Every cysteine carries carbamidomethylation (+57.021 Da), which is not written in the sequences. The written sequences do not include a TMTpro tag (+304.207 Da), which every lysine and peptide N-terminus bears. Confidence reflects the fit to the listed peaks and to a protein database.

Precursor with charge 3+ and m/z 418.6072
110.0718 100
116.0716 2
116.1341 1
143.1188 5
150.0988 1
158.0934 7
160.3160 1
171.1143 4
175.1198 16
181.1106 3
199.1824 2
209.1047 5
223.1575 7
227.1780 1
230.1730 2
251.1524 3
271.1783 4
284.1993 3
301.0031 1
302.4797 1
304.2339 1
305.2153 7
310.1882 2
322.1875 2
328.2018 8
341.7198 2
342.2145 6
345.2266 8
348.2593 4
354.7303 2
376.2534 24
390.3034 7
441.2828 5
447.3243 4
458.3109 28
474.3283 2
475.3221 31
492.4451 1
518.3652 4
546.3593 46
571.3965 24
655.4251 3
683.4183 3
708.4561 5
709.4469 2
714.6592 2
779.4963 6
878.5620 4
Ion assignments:
| m/z | ion |
|---|---|
| 175.1198 | y1 +R |
| 345.2266 | y3 +GI |
| 458.3109 | y4 +L |
| 571.3965 | y5 +I |
| 708.4561 | y6 +H |
| 354.7303 | y6++ |
| 779.4963 | y7 +A |
| 878.5620 | y8 +V |
| 376.2534 | b1 +A |
| 475.3221 | b2 +V |
| 546.3593 | b3 +A |
| 683.4183 | b4 +H |
| 342.2145 | b4++ |
| 158.0934 | y1-NH3 |
| 271.1783 | y2-NH3 |
| 328.2018 | y3-NH3 |
| 441.2828 | y4-NH3 |
| 348.2593 | a1 |
| 447.3243 | a2 |
| 518.3652 | a3 |
| 655.4251 | a4 |
| 143.1188 | internal VA-CO |
| 171.1143 | internal VA |
| 181.1106 | internal AH-CO |
| 199.1824 | internal IL-CO |
| 209.1047 | internal AH |
| 223.1575 | internal HI-CO |
| 227.1780 | internal IL |
| 251.1524 | internal HI |
| 284.1993 | internal ILG |
| 322.1875 | internal AHI |
| 110.0718 | immonium H |
| 305.2153 | cleaved tag |
Candidate: AVAHILGIR
Assignment confidence: very high, 99%
Molecular formula: C51[13C]7H101N15[15N]2O13 | Monoisotopic mass: 1252.7940 Da | Precursor error: +4.6 ppm | Intensity explained: 93% | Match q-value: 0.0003 | Protein's organism: Mus musculus

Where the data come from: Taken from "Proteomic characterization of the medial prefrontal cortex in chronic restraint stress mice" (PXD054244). Sample species: Mus musculus. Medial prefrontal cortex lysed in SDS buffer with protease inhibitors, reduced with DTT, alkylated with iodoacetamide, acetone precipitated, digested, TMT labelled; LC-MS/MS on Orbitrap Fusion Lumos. Conditions of this sample: material: medial prefrontal cortex. The digesting enzyme was trypsin. The mass spectrometer used for acquisition was Orbitrap Fusion Lumos.